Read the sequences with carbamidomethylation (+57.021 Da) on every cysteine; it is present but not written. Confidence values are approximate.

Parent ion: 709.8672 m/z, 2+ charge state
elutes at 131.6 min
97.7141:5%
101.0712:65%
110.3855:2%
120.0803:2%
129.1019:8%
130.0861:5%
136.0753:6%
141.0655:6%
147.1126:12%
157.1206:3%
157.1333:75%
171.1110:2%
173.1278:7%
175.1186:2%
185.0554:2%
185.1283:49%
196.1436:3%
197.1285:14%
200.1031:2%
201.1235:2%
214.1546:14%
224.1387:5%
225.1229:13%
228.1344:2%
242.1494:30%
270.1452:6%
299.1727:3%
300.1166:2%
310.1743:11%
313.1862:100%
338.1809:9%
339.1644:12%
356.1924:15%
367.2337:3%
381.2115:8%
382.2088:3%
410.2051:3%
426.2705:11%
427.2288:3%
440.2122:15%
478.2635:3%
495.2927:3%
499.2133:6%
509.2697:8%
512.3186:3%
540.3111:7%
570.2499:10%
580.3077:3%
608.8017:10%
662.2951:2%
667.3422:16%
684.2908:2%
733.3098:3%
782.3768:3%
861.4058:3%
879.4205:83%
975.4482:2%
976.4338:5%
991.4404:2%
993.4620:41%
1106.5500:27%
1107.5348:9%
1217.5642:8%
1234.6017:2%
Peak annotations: b3+ at 313.1862; y8+ at 879.4205; a2+ at 157.1333; immonium Q at 101.0712; b2+ at 185.1283; y9+ at 993.4620; int IQ at 242.1494; y10+ at 1106.5500; y6+ at 667.3422; int QLN at 356.1924; y8++ at 440.2122; int IQ-CO at 214.1546; y1+ at 147.1126; b4+ at 426.2705; y2+ at 310.1743; int PDSAQA at 570.2499; y11-H2O++ at 608.8017; y3+ at 381.2115; y4+ at 509.2697; y11-NH3+ at 1217.5642; y1-H2O+ at 129.1019; b5+ at 540.3111; immonium Y at 136.0753; int PDSAQ at 499.2133; y1-NH3+ at 130.0861; y9-NH3+ at 976.4338; y5+ at 580.3077; y8-H2O+ at 861.4058; y7+ at 782.3768; a5+ at 512.3186; y11+ at 1234.6017; int PDS at 300.1166; int LN at 228.1344; int AQ at 200.1031; y9-H2O+ at 975.4482
Peptide call: AIQLNPDSAQAYK - 99%
Modifications: none | Monoisotopic mass: 1417.7201 Da | Bond coverage: 11 of 12 | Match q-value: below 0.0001

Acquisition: Sample origin: Trichoplax sp. H2. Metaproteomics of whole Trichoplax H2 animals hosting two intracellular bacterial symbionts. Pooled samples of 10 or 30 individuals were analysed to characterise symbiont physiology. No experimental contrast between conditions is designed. Sample details: material: whole animals. Enzyme used for proteolysis: trypsin. Precursors were fragmented using HCD; instrument: Q Exactive.